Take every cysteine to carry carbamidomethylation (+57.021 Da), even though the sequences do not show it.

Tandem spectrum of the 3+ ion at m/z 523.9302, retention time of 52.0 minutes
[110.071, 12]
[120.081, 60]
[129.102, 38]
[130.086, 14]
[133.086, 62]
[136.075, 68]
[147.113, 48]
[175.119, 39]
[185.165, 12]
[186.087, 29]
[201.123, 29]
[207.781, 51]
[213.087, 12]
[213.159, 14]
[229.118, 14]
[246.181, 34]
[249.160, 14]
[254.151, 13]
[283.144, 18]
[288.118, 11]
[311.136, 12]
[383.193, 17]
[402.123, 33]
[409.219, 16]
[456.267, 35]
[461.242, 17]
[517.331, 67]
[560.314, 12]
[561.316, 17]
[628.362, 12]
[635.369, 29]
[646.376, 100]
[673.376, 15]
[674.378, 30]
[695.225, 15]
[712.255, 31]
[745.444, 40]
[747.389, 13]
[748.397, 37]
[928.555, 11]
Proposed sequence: YFNDGDIVEGTIVK
Confidence in the match: 0.99
Lower-ranked matches: none found
Calculated mass: 1568.7722 Da | Error: -2.2 ppm | Matched intensity: 58% | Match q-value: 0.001 | Residues whose order the peaks leave open: Y1-F2, N3-D6, G10-I12
Ion assignments: 646.376 y6, 136.075 Y immonium, 517.331 y5, 120.081 F immonium, 147.113 y1, 745.444 y7, 129.102 y1-H2O, 246.181 y2, 402.123 internal-NDGD, 712.255 b6, 201.123 internal-DI-CO, 283.144 a2, 695.225 b6-NH3, 229.118 internal-DI, 130.086 y1-NH3, 213.159 internal-IV, 311.136 b2, 628.362 y6-H2O, 185.165 internal-IV-CO, 288.118 internal-EGT

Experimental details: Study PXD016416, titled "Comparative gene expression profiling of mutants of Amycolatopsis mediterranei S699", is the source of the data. Sampled organism(s): Amycolatopsis mediterranei S699. Recorded for this sample: material: cells. Protein digestion was performed with trypsin. The mass spectrometer was Q Exactive.